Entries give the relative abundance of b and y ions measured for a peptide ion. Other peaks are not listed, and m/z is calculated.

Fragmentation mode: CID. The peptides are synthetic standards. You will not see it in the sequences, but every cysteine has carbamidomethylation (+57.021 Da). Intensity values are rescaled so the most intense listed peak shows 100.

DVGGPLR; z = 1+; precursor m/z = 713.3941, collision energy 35
385.256 1 y3
442.277 2 y4
499.299 4 y5
539.282 2 b6
598.367 100 y6

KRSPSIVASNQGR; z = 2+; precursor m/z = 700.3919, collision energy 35
285.203 15 b2
372.235 9 b3
420.259 2 b8++
474.242 4 y4
520.796 4 b10++
556.320 4 b5
561.274 7 y5
584.825 15 b11++
613.336 6 b12++
632.311 24 y6
636.344 63 y12++
669.404 22 b6
731.379 17 y7
768.473 30 b7
839.510 13 b8
844.464 13 y8
926.542 4 b9
931.496 6 y9
1028.548 89 y10
1040.585 9 b10
1115.580 100 y11
1168.643 6 b11
1225.665 22 b12

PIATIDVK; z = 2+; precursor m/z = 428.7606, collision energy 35
147.113 5 y1
211.144 22 b2
246.181 73 y2
282.181 9 b3
361.208 2 y3
383.229 6 b4
474.292 3 y4
496.313 3 b5
575.340 11 y5
611.340 87 b6
646.377 100 y6
710.408 2 b7
759.461 10 y7

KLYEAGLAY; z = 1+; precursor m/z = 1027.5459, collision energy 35
405.250 3 b3
534.292 12 b4
605.329 18 b5
623.304 1 y6
662.351 7 b6
775.435 71 b7
786.367 3 y7
846.472 100 b8
899.451 1 y8

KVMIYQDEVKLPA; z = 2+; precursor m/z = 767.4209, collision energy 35
300.192 6 y3
428.287 4 y4
472.295 5 b4
527.355 3 y5
617.829 12 b10++
635.359 4 b5
656.398 4 y6
674.371 100 b11++
722.897 22 b12++
878.444 9 b7
1007.487 7 b8
1062.547 6 y9
1106.555 22 b9
1175.631 2 y10
1234.650 23 b10
1306.671 3 y11
1347.734 57 b11
1405.740 3 y12

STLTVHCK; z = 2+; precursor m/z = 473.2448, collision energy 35
147.113 4 y1
189.087 15 b2
272.139 4 y4++
302.171 5 b3
307.143 46 y2
322.663 2 y5++
379.205 92 y6++
400.192 3 b7++
403.219 13 b4
429.729 20 y7++
444.202 100 y3
502.287 3 b5
543.271 40 y4
639.346 30 b6
644.318 100 y5
757.403 64 y6
799.377 8 b7

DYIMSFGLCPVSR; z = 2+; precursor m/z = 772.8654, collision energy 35
262.151 7 y2
279.098 10 b2
392.182 19 b3
458.272 80 y4
468.242 1 y8++
523.222 10 b4
577.278 8 y10++
610.254 13 b5
618.303 100 y5
633.820 21 y11++
715.352 1 y12++
731.387 25 y6
757.323 19 b6
788.408 89 y7
814.344 12 b7
927.428 46 b8
935.477 38 y8
1022.509 53 y9
1087.459 48 b9
1153.549 36 y10
1266.633 3 y11
1283.580 14 b11
1370.612 5 b12